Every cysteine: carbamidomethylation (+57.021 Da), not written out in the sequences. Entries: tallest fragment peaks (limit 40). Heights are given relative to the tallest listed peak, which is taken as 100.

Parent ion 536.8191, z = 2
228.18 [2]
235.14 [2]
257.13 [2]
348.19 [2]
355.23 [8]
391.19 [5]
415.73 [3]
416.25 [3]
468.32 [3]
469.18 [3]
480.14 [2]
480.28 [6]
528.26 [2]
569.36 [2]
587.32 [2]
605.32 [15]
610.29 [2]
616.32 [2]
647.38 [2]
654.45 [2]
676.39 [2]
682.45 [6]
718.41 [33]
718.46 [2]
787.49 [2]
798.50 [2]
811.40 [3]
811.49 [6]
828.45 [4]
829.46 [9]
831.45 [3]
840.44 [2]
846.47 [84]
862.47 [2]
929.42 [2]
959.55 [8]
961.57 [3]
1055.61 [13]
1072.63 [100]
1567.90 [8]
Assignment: ILQLK[hydroxyisobutyryl]ESR
Confidence in the match: 0.90
Error: -4.8 ppm
Intensity explained: 77%
From protein: Splicing factor 3B subunit 2 (Sf3b2, Q3UJB0)
Taxon: Mus musculus
Stretches of unproven order: S7-R8
Ion assignments: {"precursor": 1072.63, "y6": 846.47, "y5": 718.41, "y4": 605.32, "y7": 959.55, "b3": 355.23, "y7^2": 480.28, "b5": 682.45, "b6": 811.49, "y3": 391.19, "y6-H2O": 828.45, "b4": 468.32}

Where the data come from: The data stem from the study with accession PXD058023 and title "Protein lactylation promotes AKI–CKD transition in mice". Biological source: Mus musculus. The sample: material: kidney. Digestion protease: trypsin. Mass spectrometer: timsTOF Pro. Note that fragments of known charge are reported as if singly charged.